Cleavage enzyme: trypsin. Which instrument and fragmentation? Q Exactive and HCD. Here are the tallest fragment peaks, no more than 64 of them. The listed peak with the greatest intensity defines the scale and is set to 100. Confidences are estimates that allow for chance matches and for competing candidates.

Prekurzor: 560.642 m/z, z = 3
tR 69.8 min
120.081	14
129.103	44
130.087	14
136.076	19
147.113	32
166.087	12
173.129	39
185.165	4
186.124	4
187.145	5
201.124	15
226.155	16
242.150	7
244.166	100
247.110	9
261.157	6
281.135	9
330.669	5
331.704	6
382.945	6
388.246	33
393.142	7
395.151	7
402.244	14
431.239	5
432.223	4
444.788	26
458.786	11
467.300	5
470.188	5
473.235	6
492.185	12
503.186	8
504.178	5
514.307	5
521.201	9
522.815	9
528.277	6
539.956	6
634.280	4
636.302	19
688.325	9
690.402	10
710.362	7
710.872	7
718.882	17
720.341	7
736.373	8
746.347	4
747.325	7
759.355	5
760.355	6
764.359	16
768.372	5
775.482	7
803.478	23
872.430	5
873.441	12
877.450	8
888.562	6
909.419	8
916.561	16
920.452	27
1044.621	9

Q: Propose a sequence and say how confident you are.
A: LKREYLLQYNDPK
Match confidence: secure
Competing matches: n/a

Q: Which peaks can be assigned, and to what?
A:
y1-H2O+	129.103
y1-NH3+	130.087
imm(Y)	136.076
y1+	147.113
y2-H2O+	226.155
internal-LQ	242.150
y2+	244.166
internal-YND	393.142
b6++	402.244
b7++	458.786
y4+	473.235
b8-NH3++	514.307
internal-QYND	521.201
b8++	522.815
y5+	636.302
b5+	690.402
b11-NH3++	710.362
y11-H2O++	710.872
b11++	718.882
y6-H2O+	746.347
y6-NH3+	747.325
y6+	764.359
a6+	775.482
b6+	803.478
y7+	877.450
a7+	888.562
b7+	916.561
b8+	1044.621

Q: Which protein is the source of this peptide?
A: NADH dehydrogenase [ubiquinone] 1 beta subcomplex subunit 4 (Ndufb4, Q9CQC7), residues 43 to 55.

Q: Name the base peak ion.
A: m/z 244.166 is identified as y2+, representing the last 2 residues (PK), charge 1+.

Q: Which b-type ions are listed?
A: b5, b6, b7, b8 and b11.

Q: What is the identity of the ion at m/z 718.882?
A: m/z 718.882 is identified as b11++, representing the first 11 residues (LKREYLLQYND), charge 2+.